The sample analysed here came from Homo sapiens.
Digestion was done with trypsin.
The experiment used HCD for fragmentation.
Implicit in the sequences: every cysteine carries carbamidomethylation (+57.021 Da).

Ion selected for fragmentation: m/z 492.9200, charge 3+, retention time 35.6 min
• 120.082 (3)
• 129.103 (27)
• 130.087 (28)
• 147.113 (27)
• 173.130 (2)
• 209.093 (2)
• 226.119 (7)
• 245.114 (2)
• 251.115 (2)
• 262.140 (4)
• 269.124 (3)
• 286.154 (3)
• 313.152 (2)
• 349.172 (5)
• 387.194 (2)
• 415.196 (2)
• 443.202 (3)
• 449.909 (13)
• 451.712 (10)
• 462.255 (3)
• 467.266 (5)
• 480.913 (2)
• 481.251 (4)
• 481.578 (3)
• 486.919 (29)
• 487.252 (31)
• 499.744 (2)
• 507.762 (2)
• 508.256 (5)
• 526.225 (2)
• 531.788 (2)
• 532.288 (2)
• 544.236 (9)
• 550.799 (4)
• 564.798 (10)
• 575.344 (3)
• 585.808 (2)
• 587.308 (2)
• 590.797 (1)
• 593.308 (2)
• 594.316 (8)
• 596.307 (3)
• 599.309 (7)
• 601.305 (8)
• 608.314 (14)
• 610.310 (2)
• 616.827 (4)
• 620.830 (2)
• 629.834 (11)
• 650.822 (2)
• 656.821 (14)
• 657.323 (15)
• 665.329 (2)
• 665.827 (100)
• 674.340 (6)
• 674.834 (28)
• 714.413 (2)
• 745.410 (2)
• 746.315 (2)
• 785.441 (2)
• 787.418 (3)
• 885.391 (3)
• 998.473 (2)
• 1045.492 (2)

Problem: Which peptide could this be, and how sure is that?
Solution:
1. EREEMARLLSDK, probable

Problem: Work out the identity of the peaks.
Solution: y1-H2O (129.103); y1-NH3 (130.087); y1 (147.113); y2-NH3 (245.114); y2 (262.140); b2-NH3 (269.124); b2 (286.154); y3 (349.172); a3 (387.194); b3 (415.196); b7-NH3++ (443.202); y11+++ (449.909); b7++ (451.712); y4 (462.255); y8++ (467.266); parent-H2O+++ (486.919); parent-NH3+++ (487.252); b8-NH3++ (499.744); b8++ (508.256); b4-H2O (526.225); y9++ (531.788); y9++ 13C (532.288); b4 (544.236); b9++ (564.798); y5 (575.344); y10-H2O++ (587.308); y10++ (596.307); b10-H2O++ (599.309); b10++ (608.314); b11-H2O++ (656.821); b11-NH3++ (657.323); b11++ (665.827); y6-NH3 (714.413); b6 (746.315); b7-NH3 (885.391); b8-NH3 (998.473)